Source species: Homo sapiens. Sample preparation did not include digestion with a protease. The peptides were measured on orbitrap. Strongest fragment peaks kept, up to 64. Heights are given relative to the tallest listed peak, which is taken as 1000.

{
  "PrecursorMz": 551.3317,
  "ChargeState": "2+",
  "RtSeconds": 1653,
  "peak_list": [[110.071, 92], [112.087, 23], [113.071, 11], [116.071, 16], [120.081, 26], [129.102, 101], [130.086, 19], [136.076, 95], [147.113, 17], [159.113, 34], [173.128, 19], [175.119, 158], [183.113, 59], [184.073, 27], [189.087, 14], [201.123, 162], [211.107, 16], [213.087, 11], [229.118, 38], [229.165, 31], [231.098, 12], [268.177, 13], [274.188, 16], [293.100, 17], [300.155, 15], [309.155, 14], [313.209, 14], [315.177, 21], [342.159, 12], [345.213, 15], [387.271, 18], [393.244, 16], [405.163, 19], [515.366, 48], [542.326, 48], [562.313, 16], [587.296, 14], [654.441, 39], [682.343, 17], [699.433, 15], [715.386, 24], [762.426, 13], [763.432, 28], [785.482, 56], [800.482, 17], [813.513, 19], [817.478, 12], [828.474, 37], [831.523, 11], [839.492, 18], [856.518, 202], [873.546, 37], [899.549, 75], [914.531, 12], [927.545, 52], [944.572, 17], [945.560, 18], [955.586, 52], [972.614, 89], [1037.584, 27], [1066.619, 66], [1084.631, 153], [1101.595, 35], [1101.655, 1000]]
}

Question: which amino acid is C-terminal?
Arginine, symbol R.

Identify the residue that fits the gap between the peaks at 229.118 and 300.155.
The separation is 71.037, consistent with alanine (A) at residue mass 71.037.

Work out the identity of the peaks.
112.09: immonium R-NH3
175.12: y1
201.12: a2
211.11: b2-H2O
229.12: b2
274.19: y2
300.16: b3
387.27: y3
393.24: y6-NH3^2
515.37: y4
542.33: prec-H2O^2
587.30: b5
654.44: y5-NH3
715.39: b6
785.48: y6-NH3
800.48: a7
828.47: b7
856.52: y7-NH3
873.55: y7
899.55: a8
927.55: b8
955.59: y8-NH3
972.61: y8
1101.66: prec

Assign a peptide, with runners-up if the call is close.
{"EVAMRKLVR": "99%"}

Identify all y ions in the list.
y1, y2, y3, y4, y7 and y8.

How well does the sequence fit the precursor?
The calculated m/z comes out at 551.3317, for an error of 0.0 ppm.

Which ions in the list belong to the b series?
b2, b3, b5, b6, b7 and b8.